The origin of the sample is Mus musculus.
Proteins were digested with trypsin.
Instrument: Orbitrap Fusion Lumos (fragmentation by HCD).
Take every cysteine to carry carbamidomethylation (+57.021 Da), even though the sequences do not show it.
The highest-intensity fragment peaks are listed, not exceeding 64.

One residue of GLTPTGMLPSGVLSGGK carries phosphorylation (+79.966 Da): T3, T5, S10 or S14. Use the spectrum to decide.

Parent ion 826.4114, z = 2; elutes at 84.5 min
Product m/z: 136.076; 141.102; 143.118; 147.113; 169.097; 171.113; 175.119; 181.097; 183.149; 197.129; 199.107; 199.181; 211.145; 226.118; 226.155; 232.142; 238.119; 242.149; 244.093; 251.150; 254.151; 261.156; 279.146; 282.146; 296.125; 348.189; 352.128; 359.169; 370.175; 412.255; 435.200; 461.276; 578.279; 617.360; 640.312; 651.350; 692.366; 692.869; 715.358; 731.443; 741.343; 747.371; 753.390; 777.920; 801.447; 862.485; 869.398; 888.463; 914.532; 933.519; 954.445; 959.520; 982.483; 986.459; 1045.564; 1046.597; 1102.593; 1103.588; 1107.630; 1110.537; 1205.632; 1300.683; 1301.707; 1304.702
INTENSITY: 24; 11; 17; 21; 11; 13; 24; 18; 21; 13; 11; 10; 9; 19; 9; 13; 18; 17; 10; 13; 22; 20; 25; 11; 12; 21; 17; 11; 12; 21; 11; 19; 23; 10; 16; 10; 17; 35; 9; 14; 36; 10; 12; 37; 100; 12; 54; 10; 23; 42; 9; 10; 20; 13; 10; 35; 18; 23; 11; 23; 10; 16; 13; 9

Ion(s) b3 at 352.128 and y14 at 1300.683: match for T3, no match for T5. Compatible with y9 at 801.447, y10 at 914.532 and y12 at 1102.593: T3. Not compatible: S10. T3, not S14, is consistent with y4 at 348.189, y9 at 801.447 and y10 at 914.532. It sits on T3: GLT(+79.97)PTGMLPSGVLSGGK.

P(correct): 0.99
Marked peaks: y1 = 147.113 | y3 = 261.156 | y4 = 348.189 | y5 = 461.276 | y7 = 617.360 | y9 = 801.447 | y10 = 914.532 | y11 = 1045.564 | y12 = 1102.593 | y14 = 1300.683 | b2 = 171.113 | b3 = 352.128 | y15-98^2 = 692.366 | b3-98 = 254.151 | b7-98 = 640.312 | b8-98 = 753.390 | a2 = 143.118 | y12 iso1 = 1103.588
Another precursor seems to contribute: FSNEEIAMATVTALR (2+), giving y1 = 175.119 | y7 = 731.443 | y8 = 862.485 | y9 = 933.519 | y10 = 1046.597